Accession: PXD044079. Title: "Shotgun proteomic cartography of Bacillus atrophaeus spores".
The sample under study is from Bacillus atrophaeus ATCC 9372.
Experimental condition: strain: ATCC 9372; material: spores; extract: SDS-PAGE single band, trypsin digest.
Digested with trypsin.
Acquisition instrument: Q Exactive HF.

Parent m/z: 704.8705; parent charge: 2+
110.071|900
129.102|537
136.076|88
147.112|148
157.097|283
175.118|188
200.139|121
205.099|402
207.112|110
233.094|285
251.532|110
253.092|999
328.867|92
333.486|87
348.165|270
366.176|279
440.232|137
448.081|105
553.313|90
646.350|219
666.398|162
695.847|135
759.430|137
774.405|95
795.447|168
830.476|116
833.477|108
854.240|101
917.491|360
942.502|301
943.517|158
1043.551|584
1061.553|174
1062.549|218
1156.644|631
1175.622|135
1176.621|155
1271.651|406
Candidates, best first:
  HDITFELIQHR, probability 99%
Modified residues: none
Elemental formula: C63H97N19O18
Precursor mass error: +0.4 ppm
Matched intensity: 55%
Bond coverage: 9 of 10
Taxon: Bacillus atrophaeus
Observed mass: 1407.726 Da
Order not fixed by the main ion series: Q9-H10
Peak identities: y1 (175.12) | y3 (440.23) | y4 (553.31) | y5 (666.40) | y6 (795.45) | y7 (942.50) | y8 (1043.55) | y9 (1156.64) | y10 (1271.65) | b2 (253.09) | b3 (366.18) | b3-H2O (348.17) | parent-H2O++ (695.85) | imm H (110.07)